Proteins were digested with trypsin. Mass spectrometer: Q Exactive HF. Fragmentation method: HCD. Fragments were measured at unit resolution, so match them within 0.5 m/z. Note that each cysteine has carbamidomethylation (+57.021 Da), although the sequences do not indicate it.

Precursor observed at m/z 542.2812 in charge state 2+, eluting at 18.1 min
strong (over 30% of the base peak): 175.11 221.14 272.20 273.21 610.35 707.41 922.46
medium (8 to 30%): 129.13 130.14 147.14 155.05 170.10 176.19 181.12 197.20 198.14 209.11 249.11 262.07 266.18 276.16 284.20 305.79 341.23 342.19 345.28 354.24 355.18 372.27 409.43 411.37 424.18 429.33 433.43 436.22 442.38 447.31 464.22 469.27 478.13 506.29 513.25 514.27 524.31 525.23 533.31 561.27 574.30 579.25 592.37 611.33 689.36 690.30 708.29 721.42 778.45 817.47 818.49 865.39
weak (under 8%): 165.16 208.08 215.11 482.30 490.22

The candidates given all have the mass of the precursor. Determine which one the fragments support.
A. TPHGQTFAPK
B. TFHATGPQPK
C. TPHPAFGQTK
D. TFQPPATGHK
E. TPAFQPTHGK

TFQPPATGHK, labeled D. Matches among the b and y ions: 2 for A, 4 for B, 5 for C, 11 for D and 4 for E.

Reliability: confident
Peak annotations:
  707.41 y7
  221.14 a2
  610.35 y6
  354.24 y7^2
  689.36 y7-H2O
  249.11 b2
  708.29 y7 isotope
  442.38 y4
  284.20 y2
  341.23 y3
  305.79 y6^2
  129.13 y1-H2O
  513.25 y5
  690.30 y7-H2O isotope
  533.31 precursor-H2O^2
  266.18 y2-H2O
  592.37 y6-H2O
  817.47 y8-H2O
  147.14 y1
  611.33 y6 isotope